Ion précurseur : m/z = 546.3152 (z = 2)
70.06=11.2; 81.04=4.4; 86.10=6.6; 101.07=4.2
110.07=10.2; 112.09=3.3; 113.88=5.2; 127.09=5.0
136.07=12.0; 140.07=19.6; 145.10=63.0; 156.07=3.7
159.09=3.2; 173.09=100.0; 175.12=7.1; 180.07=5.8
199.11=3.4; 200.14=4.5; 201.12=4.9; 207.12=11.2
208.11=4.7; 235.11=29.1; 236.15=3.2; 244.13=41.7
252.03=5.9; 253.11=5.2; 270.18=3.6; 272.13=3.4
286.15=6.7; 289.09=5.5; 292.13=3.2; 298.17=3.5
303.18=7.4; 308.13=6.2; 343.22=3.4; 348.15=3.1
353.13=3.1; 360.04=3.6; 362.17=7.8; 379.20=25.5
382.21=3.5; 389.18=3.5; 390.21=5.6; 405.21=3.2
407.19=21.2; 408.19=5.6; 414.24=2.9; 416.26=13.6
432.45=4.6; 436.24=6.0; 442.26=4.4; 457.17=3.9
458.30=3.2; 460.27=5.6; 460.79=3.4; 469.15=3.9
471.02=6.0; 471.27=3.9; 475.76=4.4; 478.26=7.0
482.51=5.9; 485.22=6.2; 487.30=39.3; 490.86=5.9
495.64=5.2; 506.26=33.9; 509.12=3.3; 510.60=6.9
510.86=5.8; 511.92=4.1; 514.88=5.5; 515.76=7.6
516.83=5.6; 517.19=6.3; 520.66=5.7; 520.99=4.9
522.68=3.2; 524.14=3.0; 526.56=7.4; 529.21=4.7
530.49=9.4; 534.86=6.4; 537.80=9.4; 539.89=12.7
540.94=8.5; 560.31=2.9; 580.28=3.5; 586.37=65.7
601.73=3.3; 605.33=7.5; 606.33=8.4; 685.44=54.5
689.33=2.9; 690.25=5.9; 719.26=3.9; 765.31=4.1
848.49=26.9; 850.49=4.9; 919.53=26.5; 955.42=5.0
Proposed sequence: TAAYVVAIQR
Confidence: 99%
Mods: none
Elemental formula: C49H82N14O14
Calculated monoisotopic mass: 1090.6135 Da
Precursor mass error: +2.2 ppm
Share of listed intensity explained: 60%
Protein match: Glutamate dehydrogenase (gdhA1, I3R4R5)
Species: Haloferax mediterranei
Ion assignments: 173.09 b2 | 586.37 y5 | 145.10 a2 | 685.44 y6 | 244.13 b3 | 487.30 y4 | 506.26 b5 | 235.11 internal-AY | 848.49 y7 | 919.53 y8 | 379.20 a4 | 407.19 b4 | 416.26 y3 | 537.80 parent-NH3++ | 605.33 b6 | 303.18 y2 | 175.12 y1 | 286.15 y2-NH3 | 86.10 imm(L/I) | 460.27 y8++ | 270.18 internal-VVA | 389.18 b4-H2O | 343.22 y6++ | 112.09 imm(R-NH3) | 405.21 internal-AAYV

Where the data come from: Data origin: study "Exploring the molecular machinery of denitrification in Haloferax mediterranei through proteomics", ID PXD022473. The sample under study is from Haloferax mediterranei ATCC 33500. The sample: strain: R-4 (ATCC 33500); material: membrane fraction (detergent micelles); genotype: wild type; treatment: anaerobic with 50 mM nitrate (denitrifying); time: 6 days anaerobic incubation; medium: 20% salt water with 0.5% yeast extract; extract: Triton X-100 solubilised membrane proteins; method: reversed-phase peptide LC, positive ESI QTOF, Auto MS/MS. Digested with trypsin. For these spectra the fragmentation method was CID.